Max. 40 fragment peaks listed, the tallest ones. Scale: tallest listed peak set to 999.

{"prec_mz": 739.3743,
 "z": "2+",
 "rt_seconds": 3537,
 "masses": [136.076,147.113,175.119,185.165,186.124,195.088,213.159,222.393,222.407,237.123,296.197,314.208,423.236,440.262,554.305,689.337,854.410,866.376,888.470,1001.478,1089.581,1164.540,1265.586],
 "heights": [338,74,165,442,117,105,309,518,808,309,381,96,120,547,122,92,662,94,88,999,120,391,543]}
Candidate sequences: {"VLTYFNGENPPAR": "99%"}
Modifications: none
Formula: C67H100N18O20
Calculated mass: 1476.7361 Da
Mass error: -1.4 ppm
Matched intensity: 69%
Bonds covered: 7 of 12
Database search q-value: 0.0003
Observed mass: 1476.734 Da
Order taken from the database: V1-L2, N6-E8, P10-A12
Peaks accounted for:
175.12,y1
440.26,y4
554.31,y5
854.41,y8
1001.48,y9
1164.54,y10
1265.59,y11
213.16,b2
314.21,b3
423.24,y4-17
296.20,b3-18
185.17,a2
136.08,imm Y

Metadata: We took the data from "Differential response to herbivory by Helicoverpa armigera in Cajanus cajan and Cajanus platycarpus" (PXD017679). Origin (species): Cajanus cajan. The sample: material: leaf. The protein sample was treated with trypsin for digestion. Spectra were acquired on Q Exactive HF.